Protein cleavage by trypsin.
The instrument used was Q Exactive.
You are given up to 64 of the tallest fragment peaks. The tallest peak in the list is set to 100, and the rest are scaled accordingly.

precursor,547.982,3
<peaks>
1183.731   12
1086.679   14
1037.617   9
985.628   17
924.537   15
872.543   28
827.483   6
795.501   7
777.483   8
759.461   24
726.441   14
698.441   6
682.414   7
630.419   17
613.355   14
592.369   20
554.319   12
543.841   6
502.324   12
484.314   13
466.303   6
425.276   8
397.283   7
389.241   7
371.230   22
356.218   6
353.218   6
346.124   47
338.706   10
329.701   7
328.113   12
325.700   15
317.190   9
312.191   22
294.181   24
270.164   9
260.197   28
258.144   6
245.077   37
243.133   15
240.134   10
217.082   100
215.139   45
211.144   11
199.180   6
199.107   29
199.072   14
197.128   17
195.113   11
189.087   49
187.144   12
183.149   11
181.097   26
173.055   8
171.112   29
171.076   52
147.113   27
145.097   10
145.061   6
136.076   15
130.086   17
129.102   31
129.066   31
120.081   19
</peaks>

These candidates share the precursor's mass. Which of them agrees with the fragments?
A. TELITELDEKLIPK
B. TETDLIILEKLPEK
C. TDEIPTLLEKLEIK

C, sequence TDEIPTLLEKLEIK.

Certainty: near certain, 99%
What each peak is:
129.102	y1-H2O
130.086	y1-NH3
147.113	y1
171.112	internal-PT-CO
181.097	internal-PT-H2O
183.149	internal-IP-CO
187.144	internal-TL-CO
189.087	a2
197.128	internal-TL-H2O
199.072	b2-H2O
199.107	internal-PT
211.144	internal-IP
215.139	internal-TL
217.082	b2
240.134	internal-EK-H2O
243.133	internal-EI
245.077	internal-DE
258.144	internal-EK
260.197	y2
294.181	internal-IPT-H2O
312.191	internal-IPT
328.113	b3-H2O
346.124	b3
356.218	internal-LLE
371.230	y3-H2O
389.241	y3
425.276	internal-IPTL
484.314	y4-H2O
502.324	y4
543.841	y9^2
554.319	internal-PTLLE
592.369	y10^2
630.419	y5
682.414	internal-PTLLEK
759.461	y6
872.543	y7
985.628	y8
1086.679	y9
1183.731	y10